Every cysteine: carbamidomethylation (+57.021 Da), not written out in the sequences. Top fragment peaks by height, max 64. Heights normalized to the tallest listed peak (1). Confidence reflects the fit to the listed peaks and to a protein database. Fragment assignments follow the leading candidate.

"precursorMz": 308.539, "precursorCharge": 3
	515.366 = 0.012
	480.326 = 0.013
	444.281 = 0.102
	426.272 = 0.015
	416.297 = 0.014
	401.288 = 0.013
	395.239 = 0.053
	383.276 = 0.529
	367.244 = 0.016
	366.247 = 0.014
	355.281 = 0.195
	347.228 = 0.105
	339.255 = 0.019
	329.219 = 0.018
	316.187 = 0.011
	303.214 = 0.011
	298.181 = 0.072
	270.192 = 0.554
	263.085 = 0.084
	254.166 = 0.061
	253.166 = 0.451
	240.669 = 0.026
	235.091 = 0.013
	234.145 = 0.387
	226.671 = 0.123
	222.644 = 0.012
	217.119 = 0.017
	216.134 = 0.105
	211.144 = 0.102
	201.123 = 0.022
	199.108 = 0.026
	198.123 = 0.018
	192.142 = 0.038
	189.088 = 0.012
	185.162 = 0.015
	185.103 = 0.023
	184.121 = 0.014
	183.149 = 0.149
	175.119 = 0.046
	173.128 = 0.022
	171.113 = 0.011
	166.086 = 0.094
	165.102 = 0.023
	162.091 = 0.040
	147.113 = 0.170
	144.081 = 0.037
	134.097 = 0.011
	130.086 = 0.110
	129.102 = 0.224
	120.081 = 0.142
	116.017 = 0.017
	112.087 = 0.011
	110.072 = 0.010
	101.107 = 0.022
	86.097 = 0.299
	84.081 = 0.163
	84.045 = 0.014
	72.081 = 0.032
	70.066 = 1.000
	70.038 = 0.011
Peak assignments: 70.066 -> imm(P), 84.081 -> imm(K-NH3), 86.097 -> imm(L/I), 101.107 -> imm(K), 112.087 -> imm(R-NH3), 129.102 -> y_1-H2O, 130.086 -> y_1-NH3, 147.113 -> y_1, 173.128 -> internal LS-CO, 183.149 -> internal LP-CO, 192.142 -> b_3(2+), 201.123 -> internal LS, 211.144 -> internal LP, 216.134 -> y_2-H2O, 217.119 -> y_2-NH3, 222.644 -> y_4(2+), 234.145 -> y_2, 240.669 -> b_4(2+), 253.166 -> b_2-NH3, 270.192 -> b_2, 329.219 -> y_3-H2O, 347.228 -> y_3, 355.281 -> a_3, 366.247 -> b_3-NH3, 367.244 -> internal RLP, 383.276 -> b_3, 426.272 -> y_4-H2O, 444.281 -> y_4, 480.326 -> b_4
Proposed peptide: LRLPPLSK - 99%
Modifications: none
Formula: C43H78N12O10
Theoretical neutral mass: 922.5964 Da
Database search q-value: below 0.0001
Protein match: Rhodopsin kinase GRK1 (Grk1, Q9WVL4)
Protein's organism: Mus musculus
Neutral mass: 922.595 Da

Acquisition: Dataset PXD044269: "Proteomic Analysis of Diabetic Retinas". Source organism: Mus musculus. The sample: strain: C57BL/6J; material: retina; extract: global proteome (no glycan enrichment). The proteins were cleaved with trypsin. Instrument = LTQ Orbitrap Velos; fragmentation = HCD.